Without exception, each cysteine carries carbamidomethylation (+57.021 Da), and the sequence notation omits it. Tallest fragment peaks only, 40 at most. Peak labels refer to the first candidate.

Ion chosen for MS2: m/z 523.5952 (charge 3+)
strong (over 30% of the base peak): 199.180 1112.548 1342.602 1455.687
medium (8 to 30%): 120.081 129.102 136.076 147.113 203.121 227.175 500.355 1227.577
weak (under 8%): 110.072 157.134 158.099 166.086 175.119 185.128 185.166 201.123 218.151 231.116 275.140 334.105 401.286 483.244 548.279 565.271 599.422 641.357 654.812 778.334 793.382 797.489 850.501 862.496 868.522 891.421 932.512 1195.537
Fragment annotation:
  166.086 y1 +F
  565.271 y4 +REN
  793.382 y6 +LD
  1112.548 y8 +YR
  1227.577 y9 +D
  1342.602 y10 +D
  1455.687 y11 +L
  227.175 b2 +LL
  199.180 a2
  548.279 int(DYRL)
  120.081 immonium F
  136.076 immonium Y
Interpretation: LLDDYRLDRENF (0.99)
Modifications: none
Elemental formula: C69H105N19O23
Share of listed intensity explained: 77%
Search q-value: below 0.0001
From protein: 2:oxoacid-ferredoxin oxidoreductase, beta subunit (NVIE_029490, A0A060HW13)
Observed mass: 1567.764 Da
Order not shown by the fragments: Y5-R6, L7-D8, R9-N11

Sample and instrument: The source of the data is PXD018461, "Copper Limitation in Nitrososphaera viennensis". Organism: Nitrososphaera viennensis EN76. Protease for the digest: trypsin. MS instrument: Q Exactive Plus. These are deconvoluted peaks, so an ion of higher charge, the precursor included, can appear at its 1+ m/z.